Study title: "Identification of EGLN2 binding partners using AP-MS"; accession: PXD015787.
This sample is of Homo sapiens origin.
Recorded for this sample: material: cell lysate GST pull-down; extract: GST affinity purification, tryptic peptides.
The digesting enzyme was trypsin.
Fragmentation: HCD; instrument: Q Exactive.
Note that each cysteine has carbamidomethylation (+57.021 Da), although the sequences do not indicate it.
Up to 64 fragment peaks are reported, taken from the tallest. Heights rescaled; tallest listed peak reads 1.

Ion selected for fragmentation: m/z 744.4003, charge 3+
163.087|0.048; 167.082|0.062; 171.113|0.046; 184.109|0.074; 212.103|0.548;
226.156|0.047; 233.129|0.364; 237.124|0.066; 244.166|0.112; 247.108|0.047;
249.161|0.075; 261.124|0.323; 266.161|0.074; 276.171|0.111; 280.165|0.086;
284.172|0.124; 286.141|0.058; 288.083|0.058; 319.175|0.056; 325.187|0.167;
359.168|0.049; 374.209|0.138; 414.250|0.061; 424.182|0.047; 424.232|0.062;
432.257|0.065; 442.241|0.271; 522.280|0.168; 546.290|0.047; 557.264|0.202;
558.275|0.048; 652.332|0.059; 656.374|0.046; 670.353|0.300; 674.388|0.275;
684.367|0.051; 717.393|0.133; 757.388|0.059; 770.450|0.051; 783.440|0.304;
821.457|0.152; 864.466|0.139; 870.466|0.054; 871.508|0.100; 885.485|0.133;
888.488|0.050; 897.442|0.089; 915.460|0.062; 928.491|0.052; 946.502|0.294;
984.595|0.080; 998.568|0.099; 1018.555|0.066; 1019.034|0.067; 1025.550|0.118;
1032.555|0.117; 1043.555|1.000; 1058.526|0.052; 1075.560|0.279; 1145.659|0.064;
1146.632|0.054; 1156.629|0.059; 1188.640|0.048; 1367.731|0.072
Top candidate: (carb)-FKLGLDFPNLPYLIDGTHK
Confidence: 85%
Runners-up: none found
Chemical formula: C106H159N25O28 | Calculated monoisotopic mass: 2230.1786 Da | Mass error: +0.2 ppm | Backbone bonds with an ion: 12 of 18 | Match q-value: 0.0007 | Protein: Glutathione S-transferase Mu 2 (GSTM2, P28161) | Position in protein: 51-69 | Species: Homo sapiens | Neutral mass: 2230.179 Da | Residues the ladder does not order: F1-K2, G4-D6, P8-N9, G16-T17, H18-K19
Peaks accounted for: 163.087 is a1+, 171.113 is int. LG, 184.109 is y3-H2O++, 212.103 is int. PN, 233.129 is int. PY-CO, 261.124 is int. PY, 266.161 is y2-H2O+, 284.172 is y2+, 286.141 is int. GLD, 319.175 is b2+, 325.187 is int. PNL, 374.209 is int. LPY, 414.250 is b3-H2O+, 424.232 is y4-H2O+, 432.257 is b3+, 442.241 is y4+, 522.280 is y9++, 557.264 is y5+, 652.332 is y6-H2O+, 670.353 is y6+, 684.367 is y12++, 717.393 is b6+, 783.440 is y7+, 864.466 is b7+, 928.491 is y8-H2O+, 946.502 is y8+, 1025.550 is y9-H2O+, 1043.555 is y9+, 1058.526 is b9-NH3+, 1075.560 is b9+, 1156.629 is y10+, 1188.640 is b10+, 1367.731 is y12+